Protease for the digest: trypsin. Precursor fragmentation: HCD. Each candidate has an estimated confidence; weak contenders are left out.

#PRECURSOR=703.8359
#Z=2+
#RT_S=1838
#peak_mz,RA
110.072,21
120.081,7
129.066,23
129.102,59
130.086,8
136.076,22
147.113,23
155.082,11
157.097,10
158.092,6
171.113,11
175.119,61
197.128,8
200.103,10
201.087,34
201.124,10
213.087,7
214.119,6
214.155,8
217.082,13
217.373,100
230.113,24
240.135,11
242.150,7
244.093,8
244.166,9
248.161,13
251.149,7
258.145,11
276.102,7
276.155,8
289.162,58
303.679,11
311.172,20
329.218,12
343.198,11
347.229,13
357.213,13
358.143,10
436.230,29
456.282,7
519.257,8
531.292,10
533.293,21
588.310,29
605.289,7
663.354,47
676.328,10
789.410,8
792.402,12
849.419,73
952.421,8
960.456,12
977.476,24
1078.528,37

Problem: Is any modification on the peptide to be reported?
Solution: Modifications to report: none.

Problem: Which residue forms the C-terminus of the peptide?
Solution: Arginine (R)

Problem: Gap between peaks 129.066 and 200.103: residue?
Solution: Taking the difference yields 71.037, in agreement with alanine (A), residue mass 71.037.

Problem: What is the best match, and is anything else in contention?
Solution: GAAETQGEGAVGGFR
Chance of being right: 0.99

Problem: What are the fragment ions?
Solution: 175.12 = y1, 436.23 = y4, 663.35 = y7, 792.40 = y8, 849.42 = y9, 977.48 = y10, 1078.53 = y11, 129.07 = b2, 200.10 = b3, 158.09 = y1-17, 960.46 = y10-17, 214.12 = internal-VGG, 244.09 = internal-GEG, 120.08 = F immonium

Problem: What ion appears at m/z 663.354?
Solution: What appears at m/z 663.354 is y7, namely the last 7 residues (GAVGGFR), charge 1+.

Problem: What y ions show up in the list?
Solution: y1, y4, y7, y8, y9, y10 and y11.